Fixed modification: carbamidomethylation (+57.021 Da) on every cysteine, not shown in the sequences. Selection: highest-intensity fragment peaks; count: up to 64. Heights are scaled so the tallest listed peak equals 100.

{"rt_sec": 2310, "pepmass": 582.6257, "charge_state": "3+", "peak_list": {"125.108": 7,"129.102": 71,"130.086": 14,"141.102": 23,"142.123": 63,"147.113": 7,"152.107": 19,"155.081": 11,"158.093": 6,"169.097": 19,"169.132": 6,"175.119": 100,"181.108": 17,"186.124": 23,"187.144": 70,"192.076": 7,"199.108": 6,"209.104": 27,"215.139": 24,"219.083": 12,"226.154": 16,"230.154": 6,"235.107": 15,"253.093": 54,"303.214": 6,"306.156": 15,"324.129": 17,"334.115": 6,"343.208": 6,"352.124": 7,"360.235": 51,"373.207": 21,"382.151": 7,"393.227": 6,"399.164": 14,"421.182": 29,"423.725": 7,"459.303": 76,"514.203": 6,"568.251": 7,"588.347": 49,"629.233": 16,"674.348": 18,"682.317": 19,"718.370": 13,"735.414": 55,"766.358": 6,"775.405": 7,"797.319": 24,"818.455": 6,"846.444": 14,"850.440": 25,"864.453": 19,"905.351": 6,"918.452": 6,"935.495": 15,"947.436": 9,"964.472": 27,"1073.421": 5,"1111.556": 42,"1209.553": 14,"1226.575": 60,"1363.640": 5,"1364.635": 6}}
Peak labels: y1 (175.119); y2 (303.214); y3 (360.235); y4 (459.303); y4 2+ (230.154); y5 (588.347); y6 (735.414); y7 (850.440); y8 (964.472); y9 (1111.556); y10 (1226.575); y11 (1363.640); y11 2+ (682.317); y13 2+ (766.358); b2 (215.139); y1-NH3 (158.093); y3-NH3 (343.208); y10-NH3 (1209.553); a2 (187.144); internal PA-CO (141.102); internal PA (169.097); internal AH-CO (181.108); internal GK (186.124); internal TP (199.108); internal AH (209.104); internal HD (253.093); internal PAH (306.156); internal AHD (324.129); internal PAHD (421.182); internal HDFN (514.203); internal PAHDF (568.251); y11 isotope (1364.635)
What it could be:
1. ITPAHDFNDFEVGKR (99%)
Mods: none
Calculated mass: 1744.8533 Da
Mass error: +1.1 ppm
Intensity explained: 65%
Bonds covered: 12 of 14
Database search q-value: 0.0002
Neutral mass: 1744.855 Da

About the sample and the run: Taxonomy: Hyphomicrobium sp. MC8b. Digested with trypsin. The mass spectrometer was Q Exactive HF.